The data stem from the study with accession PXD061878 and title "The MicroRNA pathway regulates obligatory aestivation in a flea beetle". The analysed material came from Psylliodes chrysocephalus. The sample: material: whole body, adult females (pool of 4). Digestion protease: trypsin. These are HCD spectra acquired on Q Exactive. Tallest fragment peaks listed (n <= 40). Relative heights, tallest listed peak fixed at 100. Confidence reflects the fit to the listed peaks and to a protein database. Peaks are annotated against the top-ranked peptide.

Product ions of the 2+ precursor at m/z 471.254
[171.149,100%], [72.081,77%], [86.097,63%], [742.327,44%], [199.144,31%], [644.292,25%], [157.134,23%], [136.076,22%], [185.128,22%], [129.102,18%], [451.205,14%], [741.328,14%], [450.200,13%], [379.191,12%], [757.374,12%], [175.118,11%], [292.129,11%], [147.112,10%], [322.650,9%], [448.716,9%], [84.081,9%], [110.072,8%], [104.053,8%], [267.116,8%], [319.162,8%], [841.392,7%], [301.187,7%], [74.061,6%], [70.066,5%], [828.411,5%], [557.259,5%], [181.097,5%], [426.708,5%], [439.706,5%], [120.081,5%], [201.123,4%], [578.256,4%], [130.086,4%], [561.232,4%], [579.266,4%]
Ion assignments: immonium L/I (86.10) | immonium M (104.05) | immonium H (110.07) | a2 (157.13) | y1 (175.12) | b2 (185.13) | y5++ (322.65) | y6++ (379.19) | y4 (557.26) | y5 (644.29) | y6 (757.37) | y7 (828.41)
Call: LAISMNHR
How sure: very high
PTMs: none
Monoisotopic mass: 940.4913 Da
Intensity explained: 31%
Cleavages seen: 5 of 7
Source protein: Glutamate synthase [NADH] (PSYICH_LOCUS5645, A0A9P0GCQ0)
Species: Psylliodes chrysocephalus
Measured neutral mass: 940.493 Da
Residues the ladder does not order: M5-H7